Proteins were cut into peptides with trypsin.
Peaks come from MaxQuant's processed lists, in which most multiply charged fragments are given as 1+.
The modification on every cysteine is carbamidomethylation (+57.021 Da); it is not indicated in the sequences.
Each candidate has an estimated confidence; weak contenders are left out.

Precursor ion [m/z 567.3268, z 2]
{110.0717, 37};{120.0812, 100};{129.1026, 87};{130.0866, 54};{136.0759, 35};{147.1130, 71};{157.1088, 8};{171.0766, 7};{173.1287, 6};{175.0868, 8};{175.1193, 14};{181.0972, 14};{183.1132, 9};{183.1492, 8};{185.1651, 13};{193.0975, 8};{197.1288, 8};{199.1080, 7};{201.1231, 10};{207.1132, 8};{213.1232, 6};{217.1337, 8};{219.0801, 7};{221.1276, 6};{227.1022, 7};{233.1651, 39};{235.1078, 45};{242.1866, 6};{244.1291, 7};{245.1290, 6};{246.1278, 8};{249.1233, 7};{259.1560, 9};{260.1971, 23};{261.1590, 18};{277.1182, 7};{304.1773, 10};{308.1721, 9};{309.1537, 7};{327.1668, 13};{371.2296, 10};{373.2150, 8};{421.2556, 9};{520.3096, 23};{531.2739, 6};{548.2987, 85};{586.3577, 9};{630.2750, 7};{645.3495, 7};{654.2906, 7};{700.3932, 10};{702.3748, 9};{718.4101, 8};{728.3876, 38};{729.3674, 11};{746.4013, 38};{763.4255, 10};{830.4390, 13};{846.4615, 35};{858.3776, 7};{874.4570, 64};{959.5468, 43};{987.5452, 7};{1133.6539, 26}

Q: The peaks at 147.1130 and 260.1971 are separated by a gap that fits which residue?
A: Measured gap 113.0841 versus residue mass 113.0841: a match to leucine or isoleucine (L/I).

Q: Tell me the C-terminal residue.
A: Lysine, i.e. K.

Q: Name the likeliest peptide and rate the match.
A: RFPFPTQIK
Estimated confidence: high, 99%

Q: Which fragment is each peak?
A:
147.11  y1
260.20  y2
586.36  y5
304.18  b2
548.30  b4
645.35  b5
746.40  b6
874.46  b7
987.55  b8
129.10  y1-18
130.09  y1-17
242.19  y2-18
371.23  y3-17
531.27  b4-17
728.39  b6-18
729.37  b6-17
846.46  a7
959.55  a8
1133.65  parent
181.10  int. PT-18
199.11  int. PT
217.13  int. FP-28
245.13  int. FP
309.15  int. PTQ-18
327.17  int. PTQ
120.08  F immonium

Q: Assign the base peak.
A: m/z 120.0812: F immonium, the immonium ion of phenylalanine.

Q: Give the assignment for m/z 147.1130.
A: m/z 147.1130 is due to y1, that is, the last residue (K), charge 1+.